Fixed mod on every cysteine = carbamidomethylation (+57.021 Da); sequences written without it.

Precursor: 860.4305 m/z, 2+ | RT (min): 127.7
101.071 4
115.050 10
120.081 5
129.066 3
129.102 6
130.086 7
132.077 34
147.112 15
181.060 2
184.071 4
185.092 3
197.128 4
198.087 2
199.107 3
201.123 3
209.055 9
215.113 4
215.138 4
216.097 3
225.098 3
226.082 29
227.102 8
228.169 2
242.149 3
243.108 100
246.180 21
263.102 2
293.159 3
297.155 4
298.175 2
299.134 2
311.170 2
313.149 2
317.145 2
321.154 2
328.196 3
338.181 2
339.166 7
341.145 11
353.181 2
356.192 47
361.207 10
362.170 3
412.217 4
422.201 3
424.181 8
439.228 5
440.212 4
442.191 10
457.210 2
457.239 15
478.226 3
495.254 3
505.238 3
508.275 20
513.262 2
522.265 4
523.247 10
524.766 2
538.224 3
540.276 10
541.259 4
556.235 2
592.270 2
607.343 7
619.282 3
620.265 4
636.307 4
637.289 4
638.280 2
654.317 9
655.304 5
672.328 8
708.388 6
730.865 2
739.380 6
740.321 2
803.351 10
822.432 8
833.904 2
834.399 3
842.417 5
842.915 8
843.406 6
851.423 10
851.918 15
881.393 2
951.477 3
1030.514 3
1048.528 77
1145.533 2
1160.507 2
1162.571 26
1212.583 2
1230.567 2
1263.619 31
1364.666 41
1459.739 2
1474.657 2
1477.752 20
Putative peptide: NQLTTNPENTVFDVK
Estimated confidence: firm
Precursor mass error: -0.6 ppm
Interpreted peaks: 147.11 (y1) | 246.18 (y2) | 361.21 (y3) | 508.28 (y4) | 607.34 (y5) | 708.39 (y6) | 822.43 (y7) | 951.48 (y8) | 1048.53 (y9) | 524.77 (y9²⁺) | 1162.57 (y10) | 1263.62 (y11) | 1364.67 (y12) | 1477.75 (y13) | 739.38 (y13²⁺) | 243.11 (b2) | 356.19 (b3) | 457.24 (b4) | 672.33 (b6) | 1212.58 (b11) | 129.10 (y1-H2O) | 130.09 (y1-NH3) | 228.17 (y2-H2O) | 1030.51 (y9-H2O) | 1459.74 (y13-H2O) | 730.87 (y13-NH3²⁺) | 225.10 (b2-H2O) | 226.08 (b2-NH3) | 338.18 (b3-H2O) | 339.17 (b3-NH3) | 439.23 (b4-H2O) | 440.21 (b4-NH3) | 540.28 (b5-H2O) | 541.26 (b5-NH3) | 654.32 (b6-H2O) | 655.30 (b6-NH3) | 881.39 (b8-NH3) | 215.11 (a2) | 328.20 (a3) | 851.42 (parent-H2O²⁺) | 851.92 (parent-NH3²⁺) | 197.13 (internal LT-H2O) | 198.09 (internal TN-H2O) | 199.11 (internal PE-CO) | 201.12 (internal TV) | 215.14 (internal LT) | 216.10 (internal TN) | 227.10 (internal PE) | 242.15 (internal QL) | 263.10 (internal FD) | 299.13 (internal TTN-H2O) | 313.15 (internal TNP) | 317.15 (internal TTN) | 341.15 (internal NPE) | 362.17 (internal VFD) | 442.19 (internal TNPE) | 101.07 (imm(Q)) | 120.08 (imm(F))

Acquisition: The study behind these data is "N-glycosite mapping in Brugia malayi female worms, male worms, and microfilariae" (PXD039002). Species sampled: Brugia malayi. Sample conditions: material: whole worms; time: adult male; treatment: PNGase F deglycosylation in 18O water; extract: total tryptic peptides (no enrichment). The digesting enzyme was trypsin. The instrument was Q Exactive.